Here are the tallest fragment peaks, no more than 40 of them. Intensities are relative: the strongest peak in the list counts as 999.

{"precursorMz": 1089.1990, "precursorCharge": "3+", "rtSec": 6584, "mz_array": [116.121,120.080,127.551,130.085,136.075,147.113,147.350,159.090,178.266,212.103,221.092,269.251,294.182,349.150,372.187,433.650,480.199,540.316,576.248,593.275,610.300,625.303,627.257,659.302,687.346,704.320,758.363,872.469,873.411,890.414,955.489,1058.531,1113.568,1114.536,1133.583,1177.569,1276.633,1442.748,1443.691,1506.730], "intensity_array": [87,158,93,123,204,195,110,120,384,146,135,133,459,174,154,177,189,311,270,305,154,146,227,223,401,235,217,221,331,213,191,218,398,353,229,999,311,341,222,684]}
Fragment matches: 147.113 -> y1 +K, 294.182 -> y2 +F, 540.316 -> y4 +FV, 872.469 -> y7 +NAF, 1177.569 -> y10 +GTM(+15.99), 1276.633 -> y11 +V, 1506.730 -> y13 +TE, 221.092 -> b2 +GY, 349.150 -> b3 +Q, 890.414 -> b7, 130.085 -> y1-NH3, 1113.568 -> y10-CH4SO, 212.103 -> int(PN), 120.080 -> Imm-F, 136.075 -> Imm-Y, 159.090 -> Imm-W
Peptide candidates:
* GYQQNLWLFGPNNNITEVGTM(+15.99)NAFFVFK 90%
Mods: oxidation on M21
Monoisotopic mass: 3264.5703 Da
Precursor mass error: +1.5 ppm
Bond coverage: 10 of 27
Neutral mass: 3264.575 Da

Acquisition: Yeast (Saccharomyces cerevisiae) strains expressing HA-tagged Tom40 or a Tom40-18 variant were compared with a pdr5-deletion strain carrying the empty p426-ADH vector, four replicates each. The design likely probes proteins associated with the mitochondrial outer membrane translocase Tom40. Protein cleavage by trypsin. The method of fragmentation was HCD.